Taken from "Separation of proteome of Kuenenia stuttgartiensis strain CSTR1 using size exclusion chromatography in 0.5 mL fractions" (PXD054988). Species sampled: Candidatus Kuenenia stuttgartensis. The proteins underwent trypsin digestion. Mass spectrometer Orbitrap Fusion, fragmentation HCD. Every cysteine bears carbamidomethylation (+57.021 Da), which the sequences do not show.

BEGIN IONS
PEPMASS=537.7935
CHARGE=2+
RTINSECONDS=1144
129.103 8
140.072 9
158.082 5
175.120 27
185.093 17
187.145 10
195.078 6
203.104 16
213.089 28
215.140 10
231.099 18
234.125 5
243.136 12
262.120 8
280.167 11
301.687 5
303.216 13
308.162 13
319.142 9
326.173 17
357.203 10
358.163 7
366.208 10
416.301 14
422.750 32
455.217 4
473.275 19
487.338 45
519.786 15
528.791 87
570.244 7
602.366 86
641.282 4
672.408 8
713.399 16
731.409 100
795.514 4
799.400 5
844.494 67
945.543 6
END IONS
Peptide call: ETLEDALKR
Certainty: high
Other contenders: none in contention
PTMs: none
Molecular formula: C45H79N13O17
Theoretical neutral mass: 1073.5717 Da
Matched intensity: 85%
Bonds covered: 8 of 8
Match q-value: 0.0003
Source protein: 3-oxoacyl-(Acyl-carrier-protein) synthase, KASII (KsCSTR_20960, A0A6G7GPN6)
Neutral mass: 1073.572 Da
Peak labels:
y1 175.120
int(TL-CO) 187.145
a2 203.104
b2-H2O 213.089
int(TL) 215.140
b2 231.099
int(LE) 243.136
y5++ 301.687
y2 303.216
b3-H2O 326.173
y6-H2O++ 357.203
int(LED) 358.163
y6++ 366.208
y3 416.301
y7++ 422.750
b4-H2O 455.217
y8++ 473.275
y4 487.338
prec-H2O++ 528.791
b5-H2O 570.244
y5 602.366
b6-H2O 641.282
y6-H2O 713.399
y6 731.409
y7 844.494
y8 945.543